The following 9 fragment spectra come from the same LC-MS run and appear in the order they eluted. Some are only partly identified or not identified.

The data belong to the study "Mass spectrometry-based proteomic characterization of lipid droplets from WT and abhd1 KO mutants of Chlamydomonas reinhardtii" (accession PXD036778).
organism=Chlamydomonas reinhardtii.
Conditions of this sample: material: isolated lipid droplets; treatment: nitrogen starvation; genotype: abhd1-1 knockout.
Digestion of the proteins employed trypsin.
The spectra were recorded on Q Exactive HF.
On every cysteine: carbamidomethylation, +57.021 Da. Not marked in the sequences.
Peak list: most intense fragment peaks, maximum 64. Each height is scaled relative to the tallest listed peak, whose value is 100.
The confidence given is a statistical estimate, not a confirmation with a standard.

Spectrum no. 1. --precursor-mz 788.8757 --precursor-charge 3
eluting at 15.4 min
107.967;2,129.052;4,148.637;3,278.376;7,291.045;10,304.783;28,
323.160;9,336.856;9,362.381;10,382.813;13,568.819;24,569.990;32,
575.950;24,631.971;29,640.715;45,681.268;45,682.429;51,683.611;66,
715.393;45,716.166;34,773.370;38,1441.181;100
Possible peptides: none found
Precursor neutral mass: 2363.605 Da

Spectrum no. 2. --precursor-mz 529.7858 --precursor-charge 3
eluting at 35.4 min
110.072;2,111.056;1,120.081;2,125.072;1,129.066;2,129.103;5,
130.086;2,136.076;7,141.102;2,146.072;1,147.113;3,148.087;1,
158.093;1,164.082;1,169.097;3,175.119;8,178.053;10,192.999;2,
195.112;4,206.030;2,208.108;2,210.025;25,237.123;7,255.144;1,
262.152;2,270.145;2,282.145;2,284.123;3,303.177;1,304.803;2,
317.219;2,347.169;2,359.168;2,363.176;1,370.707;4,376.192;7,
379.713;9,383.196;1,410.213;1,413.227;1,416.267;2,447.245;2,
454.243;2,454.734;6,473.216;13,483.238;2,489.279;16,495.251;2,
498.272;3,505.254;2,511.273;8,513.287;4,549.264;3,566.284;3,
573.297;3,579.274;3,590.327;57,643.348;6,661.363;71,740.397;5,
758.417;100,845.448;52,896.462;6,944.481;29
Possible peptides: no peptide assigned
Precursor neutral mass: 1586.336 Da

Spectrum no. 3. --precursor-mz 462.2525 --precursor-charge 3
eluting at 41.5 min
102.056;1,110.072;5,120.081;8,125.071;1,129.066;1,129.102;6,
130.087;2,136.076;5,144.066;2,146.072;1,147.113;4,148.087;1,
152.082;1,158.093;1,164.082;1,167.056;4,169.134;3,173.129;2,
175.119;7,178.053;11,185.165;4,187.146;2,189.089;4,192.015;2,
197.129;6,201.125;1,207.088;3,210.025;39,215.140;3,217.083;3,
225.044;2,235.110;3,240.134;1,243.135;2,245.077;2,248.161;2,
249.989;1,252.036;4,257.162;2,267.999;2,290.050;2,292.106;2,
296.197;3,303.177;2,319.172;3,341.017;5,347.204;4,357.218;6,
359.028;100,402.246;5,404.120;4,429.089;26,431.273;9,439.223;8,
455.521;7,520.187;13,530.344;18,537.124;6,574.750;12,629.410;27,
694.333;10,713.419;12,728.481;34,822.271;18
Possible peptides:
1) DTDEPVVVVAGRK [highly likely]
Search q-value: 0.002; Precursor neutral mass: 1383.736 Da; Order taken from the database: D1-T2, D3-V6, A10-R12
Matched peaks: imm(E) 102.056 | y1-H2O 129.102 | y1-NH3 130.087 | y1 147.113 | a2 189.089 | b2 217.083 | y5-NH3 2+ 257.162 | internal PVV 296.197 | y4 431.273 | y5 530.344 | y6 629.410 | y7 728.481

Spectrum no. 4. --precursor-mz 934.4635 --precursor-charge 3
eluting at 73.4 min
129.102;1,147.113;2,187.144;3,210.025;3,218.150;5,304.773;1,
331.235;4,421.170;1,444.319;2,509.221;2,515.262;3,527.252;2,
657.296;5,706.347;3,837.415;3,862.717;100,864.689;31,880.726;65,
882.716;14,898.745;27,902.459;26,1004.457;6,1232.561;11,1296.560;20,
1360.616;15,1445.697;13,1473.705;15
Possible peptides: unassigned
Precursor neutral mass: 2800.369 Da

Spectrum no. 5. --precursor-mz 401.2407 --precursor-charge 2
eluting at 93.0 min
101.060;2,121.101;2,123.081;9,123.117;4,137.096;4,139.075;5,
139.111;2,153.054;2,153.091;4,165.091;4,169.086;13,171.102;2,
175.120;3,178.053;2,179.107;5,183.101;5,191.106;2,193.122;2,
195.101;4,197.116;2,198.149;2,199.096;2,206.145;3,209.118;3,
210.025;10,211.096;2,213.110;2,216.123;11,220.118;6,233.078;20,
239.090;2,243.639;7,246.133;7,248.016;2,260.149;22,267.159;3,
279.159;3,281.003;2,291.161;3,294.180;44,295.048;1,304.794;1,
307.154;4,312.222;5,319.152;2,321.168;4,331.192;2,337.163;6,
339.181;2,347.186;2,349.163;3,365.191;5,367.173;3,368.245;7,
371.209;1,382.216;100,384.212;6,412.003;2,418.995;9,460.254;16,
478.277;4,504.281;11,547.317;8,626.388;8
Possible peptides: unknown
Precursor neutral mass: 800.467 Da

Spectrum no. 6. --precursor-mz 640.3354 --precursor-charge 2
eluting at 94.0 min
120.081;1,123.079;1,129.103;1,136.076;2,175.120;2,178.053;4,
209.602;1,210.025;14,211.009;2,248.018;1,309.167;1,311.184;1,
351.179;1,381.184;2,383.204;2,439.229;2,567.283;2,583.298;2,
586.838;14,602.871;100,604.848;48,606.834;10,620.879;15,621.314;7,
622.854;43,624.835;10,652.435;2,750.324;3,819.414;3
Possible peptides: unidentified
Precursor neutral mass: 1278.656 Da

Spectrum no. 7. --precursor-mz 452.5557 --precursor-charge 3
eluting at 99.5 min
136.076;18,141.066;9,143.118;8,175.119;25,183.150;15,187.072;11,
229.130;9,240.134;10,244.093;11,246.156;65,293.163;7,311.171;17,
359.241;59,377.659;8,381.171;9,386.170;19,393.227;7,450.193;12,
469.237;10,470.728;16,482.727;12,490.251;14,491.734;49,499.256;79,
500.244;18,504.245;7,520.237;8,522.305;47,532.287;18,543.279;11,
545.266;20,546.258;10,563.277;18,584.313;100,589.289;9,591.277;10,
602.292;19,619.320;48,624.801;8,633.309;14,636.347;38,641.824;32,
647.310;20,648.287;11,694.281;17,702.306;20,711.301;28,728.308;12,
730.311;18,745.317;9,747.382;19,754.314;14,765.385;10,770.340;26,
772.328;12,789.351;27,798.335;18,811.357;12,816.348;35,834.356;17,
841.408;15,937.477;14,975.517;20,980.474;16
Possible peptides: no confident match
Precursor neutral mass: 1354.645 Da

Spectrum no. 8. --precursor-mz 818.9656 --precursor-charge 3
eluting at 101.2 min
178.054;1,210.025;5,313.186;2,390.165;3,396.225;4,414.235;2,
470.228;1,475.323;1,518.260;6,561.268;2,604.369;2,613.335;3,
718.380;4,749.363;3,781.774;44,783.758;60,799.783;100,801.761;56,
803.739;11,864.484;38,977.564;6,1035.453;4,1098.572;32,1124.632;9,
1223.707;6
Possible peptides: unknown
Precursor neutral mass: 2453.875 Da
Some peaks fit a peptide that may have been co-isolated: ALQTVFIPYEKLSK, 2+, precursor 818.97. Ions: b3 313.186 | b4 414.235 | y4 475.323 | y5 604.369 | y7 864.484 | y8 977.564 | y9 1124.632 | y10 1223.707

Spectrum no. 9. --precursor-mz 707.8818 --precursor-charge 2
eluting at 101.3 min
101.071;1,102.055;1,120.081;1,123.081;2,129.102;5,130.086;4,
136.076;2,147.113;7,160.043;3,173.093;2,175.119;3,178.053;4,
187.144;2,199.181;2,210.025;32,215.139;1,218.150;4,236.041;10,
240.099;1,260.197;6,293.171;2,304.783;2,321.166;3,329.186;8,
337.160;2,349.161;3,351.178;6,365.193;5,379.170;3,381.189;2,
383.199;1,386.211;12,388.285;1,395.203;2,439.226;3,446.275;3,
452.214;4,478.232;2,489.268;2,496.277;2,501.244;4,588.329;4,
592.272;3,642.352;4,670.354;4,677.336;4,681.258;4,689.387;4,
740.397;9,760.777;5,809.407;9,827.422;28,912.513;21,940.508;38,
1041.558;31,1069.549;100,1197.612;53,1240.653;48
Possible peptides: none found
Precursor neutral mass: 1413.749 Da